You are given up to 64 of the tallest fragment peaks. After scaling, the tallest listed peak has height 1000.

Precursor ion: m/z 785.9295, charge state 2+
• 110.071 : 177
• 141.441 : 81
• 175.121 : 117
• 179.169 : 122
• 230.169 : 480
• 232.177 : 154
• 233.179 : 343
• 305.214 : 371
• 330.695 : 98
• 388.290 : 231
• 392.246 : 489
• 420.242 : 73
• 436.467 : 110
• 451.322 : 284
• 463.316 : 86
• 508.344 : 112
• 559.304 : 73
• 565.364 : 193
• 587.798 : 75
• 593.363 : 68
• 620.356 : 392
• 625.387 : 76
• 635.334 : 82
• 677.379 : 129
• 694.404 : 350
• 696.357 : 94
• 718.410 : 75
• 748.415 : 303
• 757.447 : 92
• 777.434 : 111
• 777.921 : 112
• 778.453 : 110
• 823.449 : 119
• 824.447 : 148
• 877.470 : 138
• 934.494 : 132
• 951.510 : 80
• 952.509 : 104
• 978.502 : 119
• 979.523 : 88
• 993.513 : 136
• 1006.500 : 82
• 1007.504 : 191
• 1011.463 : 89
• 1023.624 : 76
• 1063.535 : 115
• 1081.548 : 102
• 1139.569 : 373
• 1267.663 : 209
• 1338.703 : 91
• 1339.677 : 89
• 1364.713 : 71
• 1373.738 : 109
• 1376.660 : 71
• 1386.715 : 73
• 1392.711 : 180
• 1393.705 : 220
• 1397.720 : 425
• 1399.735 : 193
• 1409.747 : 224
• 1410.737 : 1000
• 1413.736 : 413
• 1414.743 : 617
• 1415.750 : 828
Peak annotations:
y1	451.32
y2	565.36
y3	694.40
y4	823.45
y5	951.51
b1	392.25
b3	620.36
b4	748.42
b5	877.47
b6	1006.50
y3-NH3	677.38
y6-NH3	1063.54
a2	463.32
a6	978.50
intact tag	305.21
Peptide matches:
1. (tmtpro)-SVEQEENK(tmtpro) (confidence 0.99)
Modified residues: a TMTpro tag on the N-terminus and a TMTpro tag on K8 | Formula: C54[13C]14H113N13[15N]4O24 | Intensity explained: 26% | Backbone bonds with an ion: 6 of 7 | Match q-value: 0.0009 | Observed mass: 1569.844 Da | Stretches of unproven order: V2-E3

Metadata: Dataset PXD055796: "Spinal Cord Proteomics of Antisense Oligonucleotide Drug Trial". This one is from Homo sapiens. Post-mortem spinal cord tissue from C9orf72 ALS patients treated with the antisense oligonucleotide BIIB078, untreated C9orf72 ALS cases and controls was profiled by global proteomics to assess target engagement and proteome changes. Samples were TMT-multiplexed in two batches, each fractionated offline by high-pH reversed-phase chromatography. Sample conditions: run type: fraction series; material: spinal cord tissue; extract: high-pH reversed-phase peptide fraction; fraction: 43. Peptides were generated by digestion with trypsin. Peptides were fragmented with HCD and the spectra were recorded on Orbitrap Astral.